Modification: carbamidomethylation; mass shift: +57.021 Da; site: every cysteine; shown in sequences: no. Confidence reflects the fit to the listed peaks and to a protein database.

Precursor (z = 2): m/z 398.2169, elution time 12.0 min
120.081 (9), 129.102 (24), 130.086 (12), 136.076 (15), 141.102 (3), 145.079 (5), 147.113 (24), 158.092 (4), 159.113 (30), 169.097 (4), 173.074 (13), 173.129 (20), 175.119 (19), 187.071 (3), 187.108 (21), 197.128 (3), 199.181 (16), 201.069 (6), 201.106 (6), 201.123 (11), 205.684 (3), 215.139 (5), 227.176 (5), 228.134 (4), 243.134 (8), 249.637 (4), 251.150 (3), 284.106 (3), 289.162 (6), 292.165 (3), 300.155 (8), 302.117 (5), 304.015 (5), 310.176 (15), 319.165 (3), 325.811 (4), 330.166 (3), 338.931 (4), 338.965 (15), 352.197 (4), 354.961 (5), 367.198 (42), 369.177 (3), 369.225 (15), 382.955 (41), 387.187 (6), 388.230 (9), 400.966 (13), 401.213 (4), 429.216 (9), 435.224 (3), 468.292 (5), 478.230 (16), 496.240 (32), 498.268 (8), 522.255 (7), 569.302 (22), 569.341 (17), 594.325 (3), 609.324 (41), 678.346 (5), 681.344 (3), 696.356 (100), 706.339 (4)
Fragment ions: 147.113 = y1 +K, 310.176 = y2 +Y, 367.198 = y3 +G, 496.240 = y4 +E, 609.324 = y5 +I, 696.356 = y6 +S, 187.108 = b2 +VS, 129.102 = y1-H2O, 130.086 = y1-NH3, 292.165 = y2-H2O, 478.230 = y4-H2O, 678.346 = y6-H2O, 169.097 = b2-H2O, 159.113 = a2, 173.129 = int(SI-CO), 187.071 = int(EG), 201.123 = int(SI), 215.139 = int(IE-CO), 243.134 = int(IE), 300.155 = int(IEG), 330.166 = int(SIE), 387.187 = int(SIEG), 136.076 = immonium Y
Top candidate: VSIEGYK (confidence 99%)
Calculated monoisotopic mass: 794.4174 Da; Precursor error: +2.3 ppm; Intensity explained: 58%; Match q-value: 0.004; Protein match: Isocitrate dehydrogenase [NAD] subunit alpha, mitochondrial (IDH3A, P50213); Protein positions: 128-134; Species: Homo sapiens; Residues whose order the peaks leave open: none

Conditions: Organism of origin: Homo sapiens. Sample conditions: material: oocyte (single cell); time: germinal vesicle stage; treatment: none (immature). Peptides were produced with trypsin as the protease. Tandem mass spectra were obtained on Q Exactive HF by means of HCD fragmentation.